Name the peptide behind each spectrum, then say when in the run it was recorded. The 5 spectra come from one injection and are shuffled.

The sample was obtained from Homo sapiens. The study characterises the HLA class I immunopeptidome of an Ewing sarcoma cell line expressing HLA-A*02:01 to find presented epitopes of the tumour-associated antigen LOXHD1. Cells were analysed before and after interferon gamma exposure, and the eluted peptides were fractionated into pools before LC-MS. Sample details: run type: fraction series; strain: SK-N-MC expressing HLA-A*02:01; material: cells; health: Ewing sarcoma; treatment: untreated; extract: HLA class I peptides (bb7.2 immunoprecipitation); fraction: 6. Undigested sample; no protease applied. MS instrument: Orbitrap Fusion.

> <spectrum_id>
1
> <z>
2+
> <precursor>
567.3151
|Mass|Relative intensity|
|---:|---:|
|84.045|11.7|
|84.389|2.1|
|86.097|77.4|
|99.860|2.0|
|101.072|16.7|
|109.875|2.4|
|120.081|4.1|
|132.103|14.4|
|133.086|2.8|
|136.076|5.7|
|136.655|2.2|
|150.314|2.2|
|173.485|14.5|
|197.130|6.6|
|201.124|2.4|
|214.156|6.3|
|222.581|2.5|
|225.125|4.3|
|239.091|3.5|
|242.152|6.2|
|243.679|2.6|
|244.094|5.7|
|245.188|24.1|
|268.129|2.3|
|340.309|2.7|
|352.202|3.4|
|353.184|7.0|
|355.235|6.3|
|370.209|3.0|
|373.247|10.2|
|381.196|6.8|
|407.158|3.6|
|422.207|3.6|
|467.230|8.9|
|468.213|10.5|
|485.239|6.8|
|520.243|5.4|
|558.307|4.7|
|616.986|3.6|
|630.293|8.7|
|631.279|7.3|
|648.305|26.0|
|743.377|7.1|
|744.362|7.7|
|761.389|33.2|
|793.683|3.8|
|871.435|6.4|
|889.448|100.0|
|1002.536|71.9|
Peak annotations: 84.045: immonium Q-NH3 | 86.097: immonium L/I | 101.072: a1 | 132.103: y1 | 136.076: immonium Y | 214.156: a2 | 225.125: b2-NH3 | 242.152: b2 | 244.094: internal QD | 245.188: y2 | 352.202: b3-H2O | 353.184: b3-NH3 | 355.235: y3-H2O | 370.209: b3 | 373.247: y3 | 407.158: internal QDY | 467.230: b4-H2O | 468.213: b4-NH3 | 485.239: b4 | 520.243: internal LQDY | 558.307: prec-H2O 2+ | 630.293: b5-H2O | 631.279: b5-NH3 | 648.305: b5 | 743.377: b6-H2O | 744.362: b6-NH3 | 761.389: b6 | 871.435: b7-H2O | 889.448: b7 | 1002.536: b8
ID: QLQDYIQLL
Match confidence: high, 99%
Elution time: 105.7 minutes

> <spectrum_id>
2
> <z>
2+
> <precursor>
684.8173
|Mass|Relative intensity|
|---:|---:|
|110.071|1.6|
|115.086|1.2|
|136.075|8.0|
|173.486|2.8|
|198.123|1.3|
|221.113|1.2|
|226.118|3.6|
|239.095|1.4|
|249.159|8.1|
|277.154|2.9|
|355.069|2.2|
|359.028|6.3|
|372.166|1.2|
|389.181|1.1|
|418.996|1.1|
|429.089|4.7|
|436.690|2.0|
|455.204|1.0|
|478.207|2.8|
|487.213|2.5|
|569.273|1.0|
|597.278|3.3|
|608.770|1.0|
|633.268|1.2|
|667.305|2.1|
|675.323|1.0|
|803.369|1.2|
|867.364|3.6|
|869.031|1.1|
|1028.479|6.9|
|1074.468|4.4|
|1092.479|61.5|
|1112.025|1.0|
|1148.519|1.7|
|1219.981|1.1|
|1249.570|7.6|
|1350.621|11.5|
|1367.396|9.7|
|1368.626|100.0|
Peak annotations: 110.071: immonium H | 136.075: immonium Y | 221.113: y2 | 249.159: a2 | 277.154: b2 | 372.166: internal YAH | 389.181: internal PQY | 597.278: internal PQYAH | 633.268: y5 | 803.369: y7-CH4SO | 867.364: y7 | 1028.479: y9-CH4SO | 1074.468: y9-H2O | 1092.479: y9 | 1148.519: b9 | 1249.570: b10 | 1368.626: prec
ID: YLPQYAHM[Oxidation]QTT
Match confidence: high, 99%
Elution time: 37.2 minutes

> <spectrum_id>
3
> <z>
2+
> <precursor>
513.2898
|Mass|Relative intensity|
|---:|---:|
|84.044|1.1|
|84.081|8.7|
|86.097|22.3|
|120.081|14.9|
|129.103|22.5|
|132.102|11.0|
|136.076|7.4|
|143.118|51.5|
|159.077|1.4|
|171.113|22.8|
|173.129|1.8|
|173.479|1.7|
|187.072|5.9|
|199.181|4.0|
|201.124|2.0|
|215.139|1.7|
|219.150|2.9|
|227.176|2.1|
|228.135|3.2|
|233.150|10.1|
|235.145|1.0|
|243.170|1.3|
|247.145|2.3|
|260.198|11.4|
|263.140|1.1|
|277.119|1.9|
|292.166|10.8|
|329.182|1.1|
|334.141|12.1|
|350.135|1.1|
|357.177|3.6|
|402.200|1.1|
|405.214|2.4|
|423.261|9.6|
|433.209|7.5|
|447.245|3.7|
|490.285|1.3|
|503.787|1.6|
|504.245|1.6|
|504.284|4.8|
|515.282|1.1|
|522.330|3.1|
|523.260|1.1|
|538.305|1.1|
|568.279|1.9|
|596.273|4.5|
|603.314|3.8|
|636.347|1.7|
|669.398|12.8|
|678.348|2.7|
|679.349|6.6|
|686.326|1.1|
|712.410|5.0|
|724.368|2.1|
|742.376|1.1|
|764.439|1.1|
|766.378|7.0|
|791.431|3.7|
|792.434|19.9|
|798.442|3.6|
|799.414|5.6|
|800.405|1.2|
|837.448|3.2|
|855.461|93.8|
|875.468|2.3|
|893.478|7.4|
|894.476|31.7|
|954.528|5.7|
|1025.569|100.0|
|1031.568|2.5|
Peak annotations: 84.044: immonium E-H2O | 84.081: immonium K-NH3 | 86.097: immonium L/I | 120.081: immonium F | 132.102: y1 | 136.076: immonium Y | 143.118: a2 | 159.077: internal GE-CO | 171.113: b2 | 187.072: internal GE | 219.150: internal FV-CO | 228.135: b3 | 235.145: internal VY-CO | 243.170: y2-NH3 | 247.145: internal FV | 260.198: y2 | 263.140: internal VY | 277.119: internal EF | 292.166: internal YK | 329.182: a4 | 334.141: internal GEF | 357.177: b4 | 423.261: y3 | 433.209: internal VGEF | 504.245: b5 | 504.284: prec-H2O 2+ | 522.330: y4 | 538.305: internal FVYK | 603.314: b6 | 669.398: y5 | 766.378: b7 | 798.442: y6 | 837.448: y7-H2O | 855.461: y7 | 894.476: b8 | 954.528: y8 | 1025.569: prec
ID: AVGEFVYKL
Match confidence: high, 99%
Probably mixed in: KASDLYITL, charge 2, m/z 512.29; its peaks: 233.150: y2 | 402.200: b4 | 515.282: b5 | 678.348: b6 | 791.431: b7
Elution time: 70.8 minutes

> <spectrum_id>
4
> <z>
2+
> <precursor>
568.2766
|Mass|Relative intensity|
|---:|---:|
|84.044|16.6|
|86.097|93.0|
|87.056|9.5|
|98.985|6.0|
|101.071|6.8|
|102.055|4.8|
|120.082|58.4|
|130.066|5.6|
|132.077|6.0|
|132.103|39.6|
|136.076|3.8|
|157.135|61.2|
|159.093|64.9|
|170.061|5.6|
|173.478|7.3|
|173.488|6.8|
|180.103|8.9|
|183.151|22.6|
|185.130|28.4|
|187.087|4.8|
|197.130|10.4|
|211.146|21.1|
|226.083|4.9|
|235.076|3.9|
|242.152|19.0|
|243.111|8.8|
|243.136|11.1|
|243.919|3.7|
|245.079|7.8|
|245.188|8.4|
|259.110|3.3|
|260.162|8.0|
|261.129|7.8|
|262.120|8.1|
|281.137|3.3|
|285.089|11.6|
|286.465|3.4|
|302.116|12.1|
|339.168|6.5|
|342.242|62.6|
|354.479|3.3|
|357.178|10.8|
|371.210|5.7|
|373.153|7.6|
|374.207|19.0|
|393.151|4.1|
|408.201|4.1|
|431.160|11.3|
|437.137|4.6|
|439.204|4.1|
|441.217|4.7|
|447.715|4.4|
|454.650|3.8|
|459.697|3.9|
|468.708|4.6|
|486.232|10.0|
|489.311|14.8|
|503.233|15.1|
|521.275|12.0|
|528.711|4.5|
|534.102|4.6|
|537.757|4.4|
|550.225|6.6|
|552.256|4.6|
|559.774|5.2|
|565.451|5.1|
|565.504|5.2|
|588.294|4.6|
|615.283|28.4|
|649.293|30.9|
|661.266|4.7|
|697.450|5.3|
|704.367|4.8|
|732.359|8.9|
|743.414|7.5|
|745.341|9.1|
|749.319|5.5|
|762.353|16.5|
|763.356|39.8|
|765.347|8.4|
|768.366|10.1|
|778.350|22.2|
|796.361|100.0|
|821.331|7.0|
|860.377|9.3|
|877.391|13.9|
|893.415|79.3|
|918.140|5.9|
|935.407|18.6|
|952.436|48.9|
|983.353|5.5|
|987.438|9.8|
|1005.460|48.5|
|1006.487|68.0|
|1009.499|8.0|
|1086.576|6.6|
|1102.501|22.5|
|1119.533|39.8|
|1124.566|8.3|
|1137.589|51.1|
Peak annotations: 84.044: immonium E-H2O | 86.097: immonium L/I | 87.056: immonium N | 101.071: immonium Q | 102.055: immonium E | 120.082: immonium F | 132.103: y1 | 157.135: a2 | 159.093: immonium W | 185.130: b2 | 242.152: y2-H2O | 243.136: y2-NH3 | 260.162: y2 | 357.178: y3-NH3 | 371.210: b3 | 374.207: y3 | 431.160: internal WDE | 521.275: y4 | 615.283: b5 | 762.353: b6 | 765.347: y6 | 987.438: b8-NH3
ID: ALWDEFNQL
Match confidence: high, 99%
Elution time: 107.4 minutes

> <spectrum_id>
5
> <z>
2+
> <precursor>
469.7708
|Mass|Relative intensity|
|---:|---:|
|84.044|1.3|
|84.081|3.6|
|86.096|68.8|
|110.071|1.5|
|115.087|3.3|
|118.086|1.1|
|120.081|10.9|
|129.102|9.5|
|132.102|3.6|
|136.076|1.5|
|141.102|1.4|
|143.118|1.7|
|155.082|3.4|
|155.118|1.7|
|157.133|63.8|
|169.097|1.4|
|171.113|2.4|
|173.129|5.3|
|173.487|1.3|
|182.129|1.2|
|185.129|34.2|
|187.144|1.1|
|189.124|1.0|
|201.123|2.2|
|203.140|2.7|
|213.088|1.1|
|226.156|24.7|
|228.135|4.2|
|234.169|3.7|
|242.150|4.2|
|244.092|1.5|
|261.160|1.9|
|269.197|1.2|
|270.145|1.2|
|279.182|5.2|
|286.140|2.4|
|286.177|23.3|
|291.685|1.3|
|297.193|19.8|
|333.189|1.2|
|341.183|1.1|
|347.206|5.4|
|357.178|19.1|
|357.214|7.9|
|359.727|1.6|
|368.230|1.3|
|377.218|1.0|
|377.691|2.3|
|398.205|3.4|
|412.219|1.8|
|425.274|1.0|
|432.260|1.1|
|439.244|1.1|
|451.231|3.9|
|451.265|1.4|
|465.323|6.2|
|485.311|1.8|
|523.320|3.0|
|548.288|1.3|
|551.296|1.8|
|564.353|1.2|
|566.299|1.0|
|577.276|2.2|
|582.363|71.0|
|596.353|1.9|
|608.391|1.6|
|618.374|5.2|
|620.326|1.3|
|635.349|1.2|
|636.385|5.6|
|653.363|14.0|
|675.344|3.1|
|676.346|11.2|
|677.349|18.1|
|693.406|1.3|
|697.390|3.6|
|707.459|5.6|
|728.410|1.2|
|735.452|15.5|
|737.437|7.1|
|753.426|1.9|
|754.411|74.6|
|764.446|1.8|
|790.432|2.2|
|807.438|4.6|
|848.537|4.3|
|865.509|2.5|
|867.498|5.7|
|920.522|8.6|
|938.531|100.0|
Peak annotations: 84.081: immonium K-NH3 | 86.096: immonium L/I | 132.102: y1 | 141.102: internal AP-CO | 155.082: internal PG | 157.133: a2 | 169.097: internal AP | 171.113: y2-H2O | 185.129: b2 | 189.124: y2 | 213.088: internal DP | 226.156: internal PK | 242.150: b3 | 286.140: internal LGD | 286.177: y3 | 291.685: y6 2+ | 297.193: internal PKA | 341.183: internal DPK | 357.178: b4 | 357.214: y4 | 398.205: internal GDPK | 412.219: internal DPKA | 451.265: internal PKAPG | 485.311: y5 | 582.363: y6 | 635.349: b7-H2O | 653.363: b7 | 697.390: y7 | 754.411: y8 | 807.438: b9 | 867.498: y9 | 938.531: prec
ID: ALGDPKAPGL
Match confidence: high, 99%
Elution time: 48.1 minutes